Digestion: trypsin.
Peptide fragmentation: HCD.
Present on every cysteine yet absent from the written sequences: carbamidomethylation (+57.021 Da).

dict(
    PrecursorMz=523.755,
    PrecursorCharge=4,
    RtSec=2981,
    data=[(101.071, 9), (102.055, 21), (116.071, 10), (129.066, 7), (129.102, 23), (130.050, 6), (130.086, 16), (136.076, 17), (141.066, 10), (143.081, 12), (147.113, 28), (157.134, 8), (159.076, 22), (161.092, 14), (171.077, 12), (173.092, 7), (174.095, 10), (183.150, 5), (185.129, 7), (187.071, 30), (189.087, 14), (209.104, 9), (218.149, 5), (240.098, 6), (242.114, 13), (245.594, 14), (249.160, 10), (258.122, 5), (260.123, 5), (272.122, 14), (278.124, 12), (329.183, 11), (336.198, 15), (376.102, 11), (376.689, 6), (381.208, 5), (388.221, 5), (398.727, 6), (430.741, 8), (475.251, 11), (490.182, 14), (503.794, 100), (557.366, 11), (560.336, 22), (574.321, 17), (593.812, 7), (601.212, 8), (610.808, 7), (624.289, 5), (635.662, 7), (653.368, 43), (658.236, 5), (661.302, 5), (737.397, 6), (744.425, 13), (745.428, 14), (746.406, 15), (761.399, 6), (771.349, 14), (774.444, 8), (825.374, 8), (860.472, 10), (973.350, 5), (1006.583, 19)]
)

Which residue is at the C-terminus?
That is lysine (K).

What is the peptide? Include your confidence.
AHS[+79.9663]PQGEGEIPLHRGEAVK, probability 0.98

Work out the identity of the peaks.
101.071: Imm-Q; 102.055: Imm-E; 129.102: y1-H2O; 130.086: y1-NH3; 147.113: y1; 209.104: b2; 278.124: b3-H3PO4; 336.198: y9+++; 376.102: b3; 398.727: y7++; 503.794: y9++; 560.336: y10++; 601.212: b5; 653.368: y12++; 658.236: b6; 737.397: y14-H2O++; 746.406: y14++; 973.350: b9; 1006.583: y9

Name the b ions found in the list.
b2, b3, b5, b6 and b9.

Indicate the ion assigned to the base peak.
It is y9++ at m/z 503.794: the last 9 residues (PLHRGEAVK), charge 2+.